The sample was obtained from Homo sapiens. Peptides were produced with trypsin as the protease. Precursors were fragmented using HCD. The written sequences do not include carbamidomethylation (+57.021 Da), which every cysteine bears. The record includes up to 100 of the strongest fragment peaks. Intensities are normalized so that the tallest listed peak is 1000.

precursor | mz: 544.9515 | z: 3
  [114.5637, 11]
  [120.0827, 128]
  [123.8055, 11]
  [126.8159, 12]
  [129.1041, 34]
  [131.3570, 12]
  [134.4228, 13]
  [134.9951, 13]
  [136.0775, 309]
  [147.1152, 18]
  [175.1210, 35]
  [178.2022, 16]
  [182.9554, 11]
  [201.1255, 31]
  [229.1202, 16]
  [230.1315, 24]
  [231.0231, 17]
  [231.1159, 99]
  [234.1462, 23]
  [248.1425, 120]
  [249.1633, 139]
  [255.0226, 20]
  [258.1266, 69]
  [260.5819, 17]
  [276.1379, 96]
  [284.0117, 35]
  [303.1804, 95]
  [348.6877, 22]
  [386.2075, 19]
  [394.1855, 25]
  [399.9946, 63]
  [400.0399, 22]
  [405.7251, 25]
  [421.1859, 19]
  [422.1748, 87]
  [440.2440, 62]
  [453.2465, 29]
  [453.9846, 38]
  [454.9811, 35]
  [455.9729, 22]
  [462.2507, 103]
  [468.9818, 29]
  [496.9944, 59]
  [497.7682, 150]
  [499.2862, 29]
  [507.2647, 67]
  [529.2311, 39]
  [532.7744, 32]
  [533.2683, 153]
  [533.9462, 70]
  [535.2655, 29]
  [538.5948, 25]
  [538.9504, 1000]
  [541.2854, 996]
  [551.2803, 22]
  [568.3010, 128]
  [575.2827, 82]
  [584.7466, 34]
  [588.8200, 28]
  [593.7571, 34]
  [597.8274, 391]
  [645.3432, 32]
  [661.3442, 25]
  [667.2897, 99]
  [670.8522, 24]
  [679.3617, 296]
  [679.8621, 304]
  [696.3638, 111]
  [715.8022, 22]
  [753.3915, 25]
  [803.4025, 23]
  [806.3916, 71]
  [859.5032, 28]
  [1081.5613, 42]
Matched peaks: 120.0827 F immonium, 136.0775 Y immonium, 175.1210 y1, 201.1255 int(IS), 248.1425 a2, 258.1266 b2-H2O, 276.1379 b2, 303.1804 y2, 348.6877 y5²⁺, 386.2075 int(ISAN), 394.1855 int(QQH), 422.1748 b3-NH3, 440.2440 y3, 462.2507 y7²⁺, 497.7682 y8²⁺, 532.7744 y9-NH3²⁺, 535.2655 b4-NH3, 538.9504 precursor-H2O³⁺, 541.2854 y9²⁺, 551.2803 y4-NH3, 568.3010 y4, 588.8200 y10-H2O²⁺, 597.8274 y10²⁺, 670.8522 y11-NH3²⁺, 679.3617 y11²⁺, 679.8621 y11²⁺ 13C, 696.3638 y5, 806.3916 b7-H2O, 1081.5613 y9
Ranking:
#1 QFYISANLQQHQR: high
PTMs: none | Backbone bonds with an ion: 10 of 12 | Measured neutral mass: 1631.833 Da | Stretches of unproven order: Q1-F2, N7-L8